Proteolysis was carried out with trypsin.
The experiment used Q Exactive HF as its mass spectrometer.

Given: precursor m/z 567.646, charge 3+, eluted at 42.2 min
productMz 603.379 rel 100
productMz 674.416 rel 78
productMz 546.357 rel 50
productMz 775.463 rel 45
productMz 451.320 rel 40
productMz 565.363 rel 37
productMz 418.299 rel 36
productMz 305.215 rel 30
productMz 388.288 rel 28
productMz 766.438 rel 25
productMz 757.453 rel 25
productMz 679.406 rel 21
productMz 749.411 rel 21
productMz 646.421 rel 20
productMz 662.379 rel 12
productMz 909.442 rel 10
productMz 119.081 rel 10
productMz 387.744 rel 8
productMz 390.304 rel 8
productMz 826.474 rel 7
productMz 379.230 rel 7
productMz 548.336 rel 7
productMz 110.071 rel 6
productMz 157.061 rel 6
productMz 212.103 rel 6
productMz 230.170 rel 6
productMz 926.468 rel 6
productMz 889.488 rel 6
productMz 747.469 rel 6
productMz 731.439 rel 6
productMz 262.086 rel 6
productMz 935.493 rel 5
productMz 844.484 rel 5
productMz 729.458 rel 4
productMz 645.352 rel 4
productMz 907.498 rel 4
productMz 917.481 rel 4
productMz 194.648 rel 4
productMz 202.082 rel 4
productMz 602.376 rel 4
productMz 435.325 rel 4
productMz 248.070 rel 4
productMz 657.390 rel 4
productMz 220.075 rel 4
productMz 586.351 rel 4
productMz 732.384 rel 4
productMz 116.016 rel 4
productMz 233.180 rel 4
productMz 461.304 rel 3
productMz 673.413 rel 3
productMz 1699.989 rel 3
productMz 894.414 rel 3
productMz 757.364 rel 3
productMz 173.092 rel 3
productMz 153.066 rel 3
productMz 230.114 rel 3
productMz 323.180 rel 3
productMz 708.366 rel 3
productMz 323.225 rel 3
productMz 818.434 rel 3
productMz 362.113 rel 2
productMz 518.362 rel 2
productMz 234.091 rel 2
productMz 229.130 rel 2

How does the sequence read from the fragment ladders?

Neutral mass 1699.916 Da (precursor m/z 567.646, 3+).

Starting from water plus a proton (19.018), the y series reads from the C-terminus:
y1 451.320: +432.302 = K(+304.21)
y2 565.363: +114.043 = N
y3 679.406: +114.043 = N
y4 766.438: +87.032 = S
y5 926.468: +160.030 = C(+57.02)
Remaining mass between the last y ion and MH+: 774.46 = a stretch of undetermined residues

b series, N-terminal end first, starting from the mass of a proton (1.007):
b1 418.299: +417.292 = L/I with the terminal +304.21
b2 546.357: +128.058 = Q
b3 603.379: +57.022 = G
b4 674.416: +71.037 = A
b5 775.463: +101.047 = T
b6 935.493: +160.030 = C(+57.02)

The sequence assigned to this spectrum is (+304.21)-LQGATC(+57.02)SNNK(+304.21), and its computed mass is 1699.917 Da. Telling L from I takes more than these masses.

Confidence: 0.99
Explained peaks: 603.38: b3, 674.42: b4, 546.36: b2, 775.46: b5, 451.32: y1, 565.36: y2, 418.30: b1, 305.22: cleaved tag, 766.44: y4, 757.45: b5-H2O, 679.41: y3, 749.41: y4-NH3, 646.42: a4, 662.38: y3-NH3, 909.44: y5-NH3, 390.30: a1, 548.34: y2-NH3, 212.10: int GAT-H2O, 926.47: y5, 747.47: a5, 262.09: int TC(+57.02), 935.49: b6, 907.50: a6, 917.48: b6-H2O, 202.08: int SN, 248.07: int C(+57.02)S, 657.39: b4-NH3, 220.08: int C(+57.02)S-CO, 586.35: b3-NH3, 173.09: int AT, 230.11: int GAT, 362.11: int C(+57.02)SN, 518.36: a2, 234.09: int TC(+57.02)-CO